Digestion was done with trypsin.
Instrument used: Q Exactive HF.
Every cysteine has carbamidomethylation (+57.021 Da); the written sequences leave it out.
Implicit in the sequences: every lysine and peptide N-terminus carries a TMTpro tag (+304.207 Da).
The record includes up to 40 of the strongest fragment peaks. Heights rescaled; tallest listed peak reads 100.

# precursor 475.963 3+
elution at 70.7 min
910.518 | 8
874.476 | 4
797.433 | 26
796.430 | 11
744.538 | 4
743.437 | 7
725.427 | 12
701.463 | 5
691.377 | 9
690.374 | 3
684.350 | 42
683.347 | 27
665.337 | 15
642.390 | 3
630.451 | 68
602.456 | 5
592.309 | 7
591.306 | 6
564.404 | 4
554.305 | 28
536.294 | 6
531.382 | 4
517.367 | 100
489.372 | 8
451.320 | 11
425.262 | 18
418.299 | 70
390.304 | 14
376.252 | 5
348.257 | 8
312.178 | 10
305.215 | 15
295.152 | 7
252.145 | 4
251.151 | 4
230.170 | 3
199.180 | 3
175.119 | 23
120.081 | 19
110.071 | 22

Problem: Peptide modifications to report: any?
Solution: None to report.

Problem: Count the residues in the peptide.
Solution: Residue count: 9.

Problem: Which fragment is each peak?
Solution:
175.12	y1 +R
312.18	y2 +H
425.26	y3 +L
554.31	y4 +E
683.35	y5 +E
796.43	y6 +I
418.30	b1 +L
517.37	b2 +V
630.45	b3 +L
295.15	y2-17
536.29	y4-18
665.34	y5-18
390.30	a1
489.37	a2
602.46	a3
251.15	int(LH)
110.07	H immonium
305.22	cleaved tag

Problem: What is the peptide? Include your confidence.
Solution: LVLIEELHR
Probability: 99%